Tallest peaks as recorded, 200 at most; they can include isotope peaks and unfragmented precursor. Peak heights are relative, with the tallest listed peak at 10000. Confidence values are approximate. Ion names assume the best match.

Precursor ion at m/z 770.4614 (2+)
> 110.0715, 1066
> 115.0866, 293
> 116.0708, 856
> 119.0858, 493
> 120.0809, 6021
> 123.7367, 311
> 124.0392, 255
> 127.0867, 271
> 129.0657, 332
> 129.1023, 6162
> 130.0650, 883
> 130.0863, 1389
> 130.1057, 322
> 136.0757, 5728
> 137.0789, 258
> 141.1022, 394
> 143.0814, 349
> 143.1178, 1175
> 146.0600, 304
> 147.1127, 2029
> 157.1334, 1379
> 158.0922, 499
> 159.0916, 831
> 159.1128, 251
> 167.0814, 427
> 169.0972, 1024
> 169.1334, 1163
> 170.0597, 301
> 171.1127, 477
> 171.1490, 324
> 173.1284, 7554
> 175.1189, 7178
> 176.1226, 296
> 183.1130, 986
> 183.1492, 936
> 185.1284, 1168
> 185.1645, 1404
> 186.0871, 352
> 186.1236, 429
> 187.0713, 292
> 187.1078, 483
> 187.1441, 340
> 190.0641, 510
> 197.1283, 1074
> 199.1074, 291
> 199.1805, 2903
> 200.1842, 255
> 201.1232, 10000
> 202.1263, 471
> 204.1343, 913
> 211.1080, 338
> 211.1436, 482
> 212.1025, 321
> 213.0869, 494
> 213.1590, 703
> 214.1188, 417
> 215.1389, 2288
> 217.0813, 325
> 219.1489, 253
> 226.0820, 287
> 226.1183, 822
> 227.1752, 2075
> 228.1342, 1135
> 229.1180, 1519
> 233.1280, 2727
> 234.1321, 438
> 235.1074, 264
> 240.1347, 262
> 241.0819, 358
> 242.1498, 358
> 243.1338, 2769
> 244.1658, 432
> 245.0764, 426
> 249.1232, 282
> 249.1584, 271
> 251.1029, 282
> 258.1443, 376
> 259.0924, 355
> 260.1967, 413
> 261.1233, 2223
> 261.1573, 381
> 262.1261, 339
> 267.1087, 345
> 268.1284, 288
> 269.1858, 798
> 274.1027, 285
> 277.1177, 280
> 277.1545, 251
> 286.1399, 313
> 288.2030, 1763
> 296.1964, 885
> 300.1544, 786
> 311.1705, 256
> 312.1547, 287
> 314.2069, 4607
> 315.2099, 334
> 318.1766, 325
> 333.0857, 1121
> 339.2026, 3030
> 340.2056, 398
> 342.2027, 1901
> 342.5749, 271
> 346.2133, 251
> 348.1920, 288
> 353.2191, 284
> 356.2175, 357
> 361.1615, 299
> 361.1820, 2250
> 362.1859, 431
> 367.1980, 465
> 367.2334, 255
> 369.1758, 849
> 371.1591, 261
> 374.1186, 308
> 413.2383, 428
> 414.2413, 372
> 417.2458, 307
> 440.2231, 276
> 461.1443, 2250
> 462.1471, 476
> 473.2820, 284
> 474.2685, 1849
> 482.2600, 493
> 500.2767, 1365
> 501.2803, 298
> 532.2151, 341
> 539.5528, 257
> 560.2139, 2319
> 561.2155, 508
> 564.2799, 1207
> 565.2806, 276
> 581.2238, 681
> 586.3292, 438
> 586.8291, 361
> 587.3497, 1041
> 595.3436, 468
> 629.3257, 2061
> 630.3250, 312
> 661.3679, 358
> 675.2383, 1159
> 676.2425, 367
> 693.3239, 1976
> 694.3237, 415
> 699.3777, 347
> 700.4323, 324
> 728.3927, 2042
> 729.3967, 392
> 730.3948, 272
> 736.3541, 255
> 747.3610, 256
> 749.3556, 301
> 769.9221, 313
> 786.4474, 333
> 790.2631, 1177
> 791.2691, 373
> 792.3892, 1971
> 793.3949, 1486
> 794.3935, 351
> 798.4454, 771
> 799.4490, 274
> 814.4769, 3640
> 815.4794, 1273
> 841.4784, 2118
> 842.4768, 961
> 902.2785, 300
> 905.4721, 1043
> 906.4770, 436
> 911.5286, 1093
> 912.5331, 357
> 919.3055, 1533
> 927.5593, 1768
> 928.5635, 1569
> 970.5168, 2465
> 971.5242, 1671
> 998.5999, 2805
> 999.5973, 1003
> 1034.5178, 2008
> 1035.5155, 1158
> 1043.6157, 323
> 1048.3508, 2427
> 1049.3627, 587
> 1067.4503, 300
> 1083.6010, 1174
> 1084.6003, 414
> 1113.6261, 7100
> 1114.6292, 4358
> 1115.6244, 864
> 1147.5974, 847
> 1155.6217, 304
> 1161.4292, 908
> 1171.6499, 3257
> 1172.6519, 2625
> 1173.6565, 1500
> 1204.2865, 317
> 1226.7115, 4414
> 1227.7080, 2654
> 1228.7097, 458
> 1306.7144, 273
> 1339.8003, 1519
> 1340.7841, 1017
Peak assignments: 158.0922 = y1-NH3, 173.1284 = a2, 175.1189 = y1, 176.1226 = y1 iso1, 183.1130 = b2-H2O, 201.1232 = b2, 202.1263 = b2 iso1, 296.1964 = b3-H2O, 300.1544 = int. IDA, 314.2069 = b3, 315.2099 = b3 iso1, 342.2027 = int. IID, 361.1820 = y3, 362.1859 = y3 iso1, 413.2383 = int. IIDA, 474.2685 = y4, 587.3497 = y5, 595.3436 = b6-H2O, 700.4323 = y6, 814.4769 = y7, 815.4794 = y7 iso1, 927.5593 = y8, 928.5635 = y8 iso1, 998.5999 = y9, 999.5973 = y9 iso1, 1113.6261 = y10, 1114.6292 = y10 iso1, 1115.6244 = y10 iso2, 1226.7115 = y11, 1227.7080 = y11 iso1, 1228.7097 = y11 iso2, 1339.8003 = y12
Ranked matches:
1. SIIIDAINLIIGER, probability 99%
Modifications: none
Molecular formula: C69H122N18O21
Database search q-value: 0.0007
Measured neutral mass: 1538.908 Da
Residues whose order the peaks leave open: S1-I2, G12-E13

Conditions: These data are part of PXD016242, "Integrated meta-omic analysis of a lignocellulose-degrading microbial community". The sample: organism: SEM1b microbial consortium (Ruminiclostridium thermocellum, Coprothermobacter proteolyticus, Methanothermobacter thermautotrophicus and others); material: cells from culture; medium: spruce cellulose medium; time: 23 h. The digest was prepared with trypsin. Instrument: Q Exactive; fragmentation: HCD.